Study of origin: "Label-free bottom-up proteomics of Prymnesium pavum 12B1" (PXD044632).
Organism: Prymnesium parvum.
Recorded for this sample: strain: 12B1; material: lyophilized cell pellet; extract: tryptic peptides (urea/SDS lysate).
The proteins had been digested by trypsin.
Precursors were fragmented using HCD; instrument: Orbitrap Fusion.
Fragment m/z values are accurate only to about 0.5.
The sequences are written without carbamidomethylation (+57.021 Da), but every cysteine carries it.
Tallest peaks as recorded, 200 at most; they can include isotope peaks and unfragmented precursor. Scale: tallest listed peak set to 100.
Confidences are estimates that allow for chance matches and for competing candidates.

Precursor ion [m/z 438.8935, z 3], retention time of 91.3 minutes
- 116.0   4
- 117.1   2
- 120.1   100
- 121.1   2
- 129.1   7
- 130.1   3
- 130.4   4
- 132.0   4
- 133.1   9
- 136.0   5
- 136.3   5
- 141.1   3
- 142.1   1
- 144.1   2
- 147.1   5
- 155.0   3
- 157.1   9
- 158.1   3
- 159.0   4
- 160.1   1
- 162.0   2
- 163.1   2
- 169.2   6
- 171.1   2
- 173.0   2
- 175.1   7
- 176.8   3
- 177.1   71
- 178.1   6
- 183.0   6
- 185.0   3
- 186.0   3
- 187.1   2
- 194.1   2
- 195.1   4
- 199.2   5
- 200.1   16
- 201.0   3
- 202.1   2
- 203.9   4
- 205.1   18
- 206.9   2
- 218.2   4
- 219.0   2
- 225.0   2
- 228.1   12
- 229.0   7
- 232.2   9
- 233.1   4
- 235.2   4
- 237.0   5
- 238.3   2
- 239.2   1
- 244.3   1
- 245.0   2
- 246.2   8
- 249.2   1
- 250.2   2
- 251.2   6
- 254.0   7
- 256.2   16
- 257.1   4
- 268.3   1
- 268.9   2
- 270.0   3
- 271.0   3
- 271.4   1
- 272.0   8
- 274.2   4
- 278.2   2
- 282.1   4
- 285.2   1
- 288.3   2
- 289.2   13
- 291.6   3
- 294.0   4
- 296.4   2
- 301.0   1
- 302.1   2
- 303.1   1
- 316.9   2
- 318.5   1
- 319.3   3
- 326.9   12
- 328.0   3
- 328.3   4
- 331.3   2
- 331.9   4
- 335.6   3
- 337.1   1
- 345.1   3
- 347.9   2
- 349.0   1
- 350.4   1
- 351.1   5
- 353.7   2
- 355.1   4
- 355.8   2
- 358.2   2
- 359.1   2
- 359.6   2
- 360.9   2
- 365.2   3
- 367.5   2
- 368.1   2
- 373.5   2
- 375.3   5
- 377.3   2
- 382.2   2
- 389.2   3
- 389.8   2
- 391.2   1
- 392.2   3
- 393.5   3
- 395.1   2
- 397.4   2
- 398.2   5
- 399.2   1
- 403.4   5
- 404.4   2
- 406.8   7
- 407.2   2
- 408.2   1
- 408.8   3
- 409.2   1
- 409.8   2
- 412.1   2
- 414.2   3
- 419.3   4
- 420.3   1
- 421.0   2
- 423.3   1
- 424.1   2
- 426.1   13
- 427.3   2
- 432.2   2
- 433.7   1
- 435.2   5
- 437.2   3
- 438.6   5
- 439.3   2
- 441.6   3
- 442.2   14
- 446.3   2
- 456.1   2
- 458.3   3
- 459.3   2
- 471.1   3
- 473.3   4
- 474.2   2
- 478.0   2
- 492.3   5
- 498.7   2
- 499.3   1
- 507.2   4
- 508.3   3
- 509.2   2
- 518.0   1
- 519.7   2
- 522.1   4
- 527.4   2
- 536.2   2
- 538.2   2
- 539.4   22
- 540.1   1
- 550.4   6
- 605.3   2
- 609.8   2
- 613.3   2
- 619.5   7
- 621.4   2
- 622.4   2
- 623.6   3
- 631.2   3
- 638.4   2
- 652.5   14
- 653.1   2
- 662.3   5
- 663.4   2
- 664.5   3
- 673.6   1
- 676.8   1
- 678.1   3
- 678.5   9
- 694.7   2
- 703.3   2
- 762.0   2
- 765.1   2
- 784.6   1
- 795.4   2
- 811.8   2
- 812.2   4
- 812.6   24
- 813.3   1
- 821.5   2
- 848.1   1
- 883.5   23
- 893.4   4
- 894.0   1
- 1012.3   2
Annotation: 175.1 y(1)+, 289.2 y(2)+, 426.1 y(3)+, 539.4 y(4)+, 652.5 y(5)+, 326.9 y(5)++, 812.6 y(6)+, 883.5 y(7)+, 442.2 y(7)++, 205.1 b(2)+, 157.1 y(1)-H2O+, 177.1 a(2)+, 120.1 imm(F), 427.3 y(3)+ isotope
Proposed sequence: GFNLACLLHNR
Confidence: 99%
Elemental formula: C57H91N19O15S
Calculated monoisotopic mass: 1313.6663 Da
Precursor mass error: -5.8 ppm
Backbone bonds with an ion: 8 of 10
Protein: Peptidase A1 domain-containing protein (AB1Y20_009992, A0AB34K7M6)
Species: Prymnesium parvum
Observed mass: 1313.659 Da